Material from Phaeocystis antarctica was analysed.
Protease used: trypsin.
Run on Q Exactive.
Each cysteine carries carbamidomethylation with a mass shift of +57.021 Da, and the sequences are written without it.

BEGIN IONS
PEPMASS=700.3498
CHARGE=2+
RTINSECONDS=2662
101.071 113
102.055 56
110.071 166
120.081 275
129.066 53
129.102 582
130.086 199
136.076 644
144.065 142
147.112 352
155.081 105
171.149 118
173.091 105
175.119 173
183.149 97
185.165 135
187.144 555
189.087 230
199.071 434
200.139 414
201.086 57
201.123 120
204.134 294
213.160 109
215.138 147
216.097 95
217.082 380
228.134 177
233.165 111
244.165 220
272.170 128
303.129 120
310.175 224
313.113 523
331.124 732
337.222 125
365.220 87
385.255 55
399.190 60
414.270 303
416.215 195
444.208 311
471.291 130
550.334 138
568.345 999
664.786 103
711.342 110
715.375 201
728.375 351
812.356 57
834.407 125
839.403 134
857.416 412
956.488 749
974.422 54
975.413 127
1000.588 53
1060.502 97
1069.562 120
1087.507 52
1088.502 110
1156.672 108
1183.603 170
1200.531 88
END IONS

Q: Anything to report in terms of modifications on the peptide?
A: None to report.

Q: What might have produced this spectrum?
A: DTNIVECPGPLGK [confident, 99%]

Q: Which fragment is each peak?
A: 147.112 [y1+]; 204.134 [y2+]; 414.270 [y4+]; 471.291 [y5+]; 568.345 [y6+]; 728.375 [y7+]; 857.416 [y8+]; 956.488 [y9+]; 1069.562 [y10+]; 1183.603 [y11+]; 217.082 [b2+]; 331.124 [b3+]; 444.208 [b4+]; 129.102 [y1-H2O+]; 130.086 [y1-NH3+]; 711.342 [y7-NH3+]; 839.403 [y8-H2O+]; 199.071 [b2-H2O+]; 313.113 [b3-H2O+]; 189.087 [a2+]; 303.129 [a3+]; 416.215 [a4+]; 155.081 [internal PG]; 185.165 [internal IV-CO]; 200.139 [internal NI-CO]; 213.160 [internal IV]; 216.097 [internal TN]; 228.134 [internal NI]; 365.220 [internal PGPL]; 102.055 [immonium E]

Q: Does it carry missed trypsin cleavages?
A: None.

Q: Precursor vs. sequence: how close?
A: The expected m/z is 700.3479, making the error +2.7 ppm.

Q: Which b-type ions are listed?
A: b2, b3 and b4.

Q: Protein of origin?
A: Chloroplast light harvesting protein (PANT1444_LOCUS8751, A0A7S0EKQ4), residues 28 to 40.